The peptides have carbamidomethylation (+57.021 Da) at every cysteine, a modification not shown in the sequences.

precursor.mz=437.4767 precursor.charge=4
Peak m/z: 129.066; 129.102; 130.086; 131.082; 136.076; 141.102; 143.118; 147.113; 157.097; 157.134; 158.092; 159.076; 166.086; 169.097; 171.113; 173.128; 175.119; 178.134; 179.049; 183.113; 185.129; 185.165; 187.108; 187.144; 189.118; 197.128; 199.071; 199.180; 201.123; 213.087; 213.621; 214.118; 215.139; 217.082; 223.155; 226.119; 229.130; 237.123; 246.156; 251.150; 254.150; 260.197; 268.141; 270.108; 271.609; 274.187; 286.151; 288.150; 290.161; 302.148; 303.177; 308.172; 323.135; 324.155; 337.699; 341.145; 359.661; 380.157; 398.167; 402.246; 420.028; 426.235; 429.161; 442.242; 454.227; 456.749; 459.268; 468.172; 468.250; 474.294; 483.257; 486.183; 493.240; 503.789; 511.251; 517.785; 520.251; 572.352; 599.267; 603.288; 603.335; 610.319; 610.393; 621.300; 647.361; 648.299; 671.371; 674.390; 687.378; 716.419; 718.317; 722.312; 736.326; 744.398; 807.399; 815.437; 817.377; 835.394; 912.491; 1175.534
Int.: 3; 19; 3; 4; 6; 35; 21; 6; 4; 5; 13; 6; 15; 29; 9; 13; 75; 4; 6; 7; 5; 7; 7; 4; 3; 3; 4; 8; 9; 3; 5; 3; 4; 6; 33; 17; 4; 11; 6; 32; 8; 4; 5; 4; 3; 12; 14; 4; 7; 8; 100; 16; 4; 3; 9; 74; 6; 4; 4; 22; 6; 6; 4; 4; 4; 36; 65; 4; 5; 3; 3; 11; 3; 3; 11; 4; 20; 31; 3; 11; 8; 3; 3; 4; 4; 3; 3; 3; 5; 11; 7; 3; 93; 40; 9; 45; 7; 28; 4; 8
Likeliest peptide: HIGPDTDVPAGDIGVGAR (0.99)
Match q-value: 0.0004 | Protein match: Glutamate dehydrogenase (Cthe_0374, A3DCD3) | Residues: 154-171 | Organism: Acetivibrio thermocellus | Precursor neutral mass: 1745.878 Da | Order not shown by the fragments: H1-I2, P4-D5
Peak labels: 129.066 AG internal | 129.102 GV-CO internal | 141.102 PA-CO internal | 143.118 IG-CO internal | 157.097 GV internal | 158.092 y1-NH3 | 169.097 PA internal | 171.113 IG internal | 175.119 y1 | 197.128 VP internal | 199.071 DT-H2O internal | 213.087 PD internal | 214.118 GVG internal | 217.082 DT internal | 223.155 a2 | 226.119 PAG internal | 229.130 y2-NH3 | 246.156 y2 | 251.150 b2 | 270.108 GPD internal | 286.151 y3-NH3 | 290.161 b3-H2O | 302.148 b6-H2O^2+ | 303.177 y3 | 308.172 b3 | 341.145 PAGD internal | 359.661 b7-H2O^2+ | 402.246 y4 | 429.161 PDTD internal | 442.242 y5-NH3 | 454.227 PAGDI internal | 456.749 y10^2+ | 459.268 y5 | 493.240 b10-H2O^2+ | 511.251 PAGDIG internal | 520.251 b5 | 572.352 y6 | 603.288 b6-H2O | 621.300 b6 | 687.378 y7 | 718.317 b7-H2O | 736.326 b7 | 744.398 y8 | 807.399 a8 | 815.437 y9 | 817.377 b8-H2O | 835.394 b8 | 912.491 y10 | 1175.534 b12

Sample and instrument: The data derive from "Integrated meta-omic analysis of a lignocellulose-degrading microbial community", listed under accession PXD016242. Sample details: organism: SEM1b microbial consortium (Ruminiclostridium thermocellum, Coprothermobacter proteolyticus, Methanothermobacter thermautotrophicus and others); material: cells from culture; medium: spruce cellulose medium; time: 38 h. Digest: trypsin. Note that the data were acquired on Q Exactive with HCD fragmentation.